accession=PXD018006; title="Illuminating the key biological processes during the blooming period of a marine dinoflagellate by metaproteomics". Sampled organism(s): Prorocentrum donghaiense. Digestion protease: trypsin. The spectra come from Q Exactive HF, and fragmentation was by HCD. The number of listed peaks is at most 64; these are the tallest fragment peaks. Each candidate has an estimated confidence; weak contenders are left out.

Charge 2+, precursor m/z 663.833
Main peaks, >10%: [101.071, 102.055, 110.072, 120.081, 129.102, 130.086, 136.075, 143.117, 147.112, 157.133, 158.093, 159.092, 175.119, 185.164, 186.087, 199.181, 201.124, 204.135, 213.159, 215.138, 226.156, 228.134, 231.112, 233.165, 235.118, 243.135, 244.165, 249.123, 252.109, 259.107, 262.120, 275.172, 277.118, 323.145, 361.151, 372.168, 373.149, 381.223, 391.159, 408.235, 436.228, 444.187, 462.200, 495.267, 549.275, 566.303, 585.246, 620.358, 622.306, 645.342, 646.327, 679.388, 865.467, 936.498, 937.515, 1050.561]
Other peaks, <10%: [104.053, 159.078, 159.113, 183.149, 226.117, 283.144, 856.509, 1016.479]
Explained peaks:
147.112,y(1)
244.165,y(2)
381.223,y(3)
495.267,y(4)
566.303,y(5)
679.388,y(6)
865.467,y(7)
936.498,y(8)
277.118,b(2)
391.159,b(3)
462.200,b(4)
129.102,y(1)-H2O
130.086,y(1)-NH3
226.156,y(2)-H2O
549.275,y(5)-NH3
259.107,b(2)-H2O
373.149,b(3)-H2O
444.187,b(4)-H2O
102.055,a(1)
249.123,a(2)
158.093,NA-CO internal
186.087,NA internal
235.118,HP internal
252.109,NH internal
262.120,FN internal
323.145,ANH internal
372.168,NAW internal
436.228,LANH internal
110.072,H immonium
120.081,F immonium
159.092,W immonium
Shortlist:
- EFNAWLANHPK (prob. 0.99)
Share of listed intensity explained: 68%; Cleavages seen: 9 of 10; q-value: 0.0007; Neutral mass: 1325.651 Da; Order taken from the database: E1-F2